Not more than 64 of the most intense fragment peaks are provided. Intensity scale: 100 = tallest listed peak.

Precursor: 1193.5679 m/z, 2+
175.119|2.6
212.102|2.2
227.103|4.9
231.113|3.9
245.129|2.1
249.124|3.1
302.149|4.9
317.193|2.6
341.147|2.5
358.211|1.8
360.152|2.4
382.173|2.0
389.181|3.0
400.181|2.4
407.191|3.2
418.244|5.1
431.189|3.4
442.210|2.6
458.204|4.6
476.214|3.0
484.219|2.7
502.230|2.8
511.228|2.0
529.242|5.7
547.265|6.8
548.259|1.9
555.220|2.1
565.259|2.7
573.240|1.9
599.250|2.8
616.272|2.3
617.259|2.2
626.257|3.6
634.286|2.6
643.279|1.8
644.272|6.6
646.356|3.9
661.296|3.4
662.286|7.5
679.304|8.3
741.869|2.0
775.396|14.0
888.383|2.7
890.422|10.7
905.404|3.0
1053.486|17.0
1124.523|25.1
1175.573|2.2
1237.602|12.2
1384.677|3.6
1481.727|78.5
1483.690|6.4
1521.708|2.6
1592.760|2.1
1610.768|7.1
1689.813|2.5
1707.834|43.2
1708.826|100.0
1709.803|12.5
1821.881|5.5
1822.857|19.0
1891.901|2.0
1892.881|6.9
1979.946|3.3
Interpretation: FTASSANPEPFLAYDEVETAAR
Match probability: 0.99
Also possible: none
PTMs: none
Monoisotopic mass: 2385.1125 Da
Precursor mass error: +3.7 ppm
Cleavages seen: 17 of 21
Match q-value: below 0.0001
Protein: Uncharacterized protein (SMACR_03336, A0A8S8ZG01)
Protein's organism: Sordaria macrospora
Precursor neutral mass: 2385.121 Da
Peak identities:
- 175.119: y1
- 317.193: y3
- 418.244: y4
- 646.356: y6
- 775.396: y7
- 890.422: y8
- 1053.486: y9
- 1124.523: y10
- 1237.602: y11
- 1384.677: y12
- 1481.727: y13
- 1610.768: y14
- 1707.834: y15
- 1821.881: y16
- 1892.881: y17
- 1979.946: y18
- 249.124: b2
- 407.191: b4
- 565.259: b6
- 679.304: b7
- 905.404: b9
- 1592.760: y14-H2O
- 1689.813: y15-H2O
- 231.113: b2-H2O
- 302.149: b3-H2O
- 389.181: b4-H2O
- 476.214: b5-H2O
- 661.296: b7-H2O
- 662.286: b7-NH3
- 888.383: b9-NH3
- 212.102: internal NP
- 227.103: internal PE
- 245.129: internal PF
- 341.147: internal NPE
- 358.211: internal PFL
- 360.152: internal SSAN

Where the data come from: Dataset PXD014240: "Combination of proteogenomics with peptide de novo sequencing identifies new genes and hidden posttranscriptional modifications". Sample organism: Sordaria macrospora. Conditions of this sample: strain: R19027 (wild type); genotype: wild type; genome: PRJNA391581; material: mycelium; time: 7 days; medium: BMM liquid medium; method: trypsin digestion, pH 8. The digest was prepared with trypsin.